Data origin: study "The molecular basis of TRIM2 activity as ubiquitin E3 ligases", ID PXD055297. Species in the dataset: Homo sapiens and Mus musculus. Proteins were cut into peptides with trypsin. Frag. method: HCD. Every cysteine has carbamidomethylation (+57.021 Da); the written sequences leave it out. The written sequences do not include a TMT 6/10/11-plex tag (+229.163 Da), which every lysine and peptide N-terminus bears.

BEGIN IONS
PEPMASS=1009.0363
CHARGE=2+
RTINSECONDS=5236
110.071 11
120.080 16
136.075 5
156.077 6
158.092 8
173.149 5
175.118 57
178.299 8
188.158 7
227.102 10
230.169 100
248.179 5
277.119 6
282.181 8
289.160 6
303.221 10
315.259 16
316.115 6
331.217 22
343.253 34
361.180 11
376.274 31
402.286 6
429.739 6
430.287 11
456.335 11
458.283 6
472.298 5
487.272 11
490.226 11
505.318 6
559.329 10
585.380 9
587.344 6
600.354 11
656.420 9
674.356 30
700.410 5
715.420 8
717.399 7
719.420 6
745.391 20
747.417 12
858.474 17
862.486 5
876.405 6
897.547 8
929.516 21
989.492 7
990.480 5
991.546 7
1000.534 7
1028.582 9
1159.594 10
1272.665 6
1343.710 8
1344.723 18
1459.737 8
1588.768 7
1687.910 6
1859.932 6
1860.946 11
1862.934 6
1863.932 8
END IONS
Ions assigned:
| m/z | ion |
|---|---|
| 175.118 | y1 |
| 361.180 | y3 |
| 490.226 | y4 |
| 876.405 | y8 |
| 989.492 | y9 |
| 1159.594 | y11 |
| 1272.665 | y12 |
| 1343.710 | y13 |
| 331.217 | b1 |
| 430.287 | b2 |
| 559.329 | b3 |
| 674.356 | b4 |
| 745.391 | b5 |
| 858.474 | b6 |
| 929.516 | b7 |
| 1028.582 | b8 |
| 158.092 | y1-NH3 |
| 303.221 | a1 |
| 402.286 | a2 |
| 717.399 | a5 |
| 1000.534 | precursor-NH3++ |
| 316.115 | int. EDA |
| 230.169 | cleaved tag |
Assignment: TVEDAIAVLSVAEEADR
Confidence: 99%
Calculated monoisotopic mass: 2016.0578 Da
Precursor mass error: +0.1 ppm
Share of listed intensity explained: 51%
Protein: Coiled-coil domain-containing protein 124 (Ccdc124, Q9D8X2)
Protein positions: 141-157
Taxon: Mus musculus
Order not shown by the fragments: S10-E13, A15-D16